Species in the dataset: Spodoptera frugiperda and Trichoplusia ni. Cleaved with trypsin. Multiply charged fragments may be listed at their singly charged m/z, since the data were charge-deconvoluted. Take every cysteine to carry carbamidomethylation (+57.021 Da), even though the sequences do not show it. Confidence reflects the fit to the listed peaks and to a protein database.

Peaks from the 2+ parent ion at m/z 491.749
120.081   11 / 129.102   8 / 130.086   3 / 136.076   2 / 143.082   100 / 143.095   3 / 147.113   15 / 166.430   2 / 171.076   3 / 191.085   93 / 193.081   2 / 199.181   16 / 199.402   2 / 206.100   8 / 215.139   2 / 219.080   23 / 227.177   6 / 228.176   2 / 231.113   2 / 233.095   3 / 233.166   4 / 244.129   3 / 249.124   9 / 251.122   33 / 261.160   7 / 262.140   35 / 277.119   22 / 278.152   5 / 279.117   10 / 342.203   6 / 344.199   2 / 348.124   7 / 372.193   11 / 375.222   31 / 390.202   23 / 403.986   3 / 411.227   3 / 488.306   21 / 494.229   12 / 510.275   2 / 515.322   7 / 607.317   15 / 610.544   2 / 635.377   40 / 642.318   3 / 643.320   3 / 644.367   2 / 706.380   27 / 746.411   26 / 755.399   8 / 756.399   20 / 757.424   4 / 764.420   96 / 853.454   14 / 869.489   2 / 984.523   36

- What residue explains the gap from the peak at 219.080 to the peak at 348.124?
  Peak-to-peak difference 129.044; matches glutamate (E), residue mass 129.043.

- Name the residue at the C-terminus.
  Lysine, written K.

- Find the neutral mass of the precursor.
  The value is 981.483 Da, the product of (m/z − 1.00728) and 2.

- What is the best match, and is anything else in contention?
  SMEFLLDK (confident)

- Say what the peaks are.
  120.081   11 imm F / 129.102   8 y1-H2O / 130.086   3 y1-NH3 / 136.076   2 ? / 143.082   100 ? / 143.095   3 ? / 147.113   15 y1 / 166.430   2 ? / 171.076   3 ? / 191.085   93 a2 / 193.081   2 ? / 199.181   16 internal LL-CO / 199.402   2 ? / 206.100   8 ? / 215.139   2 ? / 219.080   23 b2 / 227.177   6 internal LL / 228.176   2 ? / 231.113   2 ? / 233.095   3 ? / 233.166   4 internal FL-CO / 244.129   3 y2-H2O / 249.124   9 internal EF-CO / 251.122   33 ? / 261.160   7 internal FL / 262.140   35 y2 / 277.119   22 internal EF / 278.152   5 ? / 279.117   10 ? / 342.203   6 internal LLD / 344.199   2 ? / 348.124   7 b3 / 372.193   11 internal EFL-H2O / 375.222   31 y3 / 390.202   23 internal EFL / 403.986   3 ? / 411.227   3 ? / 488.306   21 y4 / 494.229   12 ? / 510.275   2 ? / 515.322   7 ? / 607.317   15 ? / 610.544   2 ? / 635.377   40 y5 / 642.318   3 ? / 643.320   3 ? / 644.367   2 ? / 706.380   27 ? / 746.411   26 y6-H2O / 755.399   8 ? / 756.399   20 ? / 757.424   4 ? / 764.420   96 y6 / 853.454   14 ? / 869.489   2 ? / 984.523   36 ?

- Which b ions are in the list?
  b2 and b3.

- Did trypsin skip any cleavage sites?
  The peptide contains none.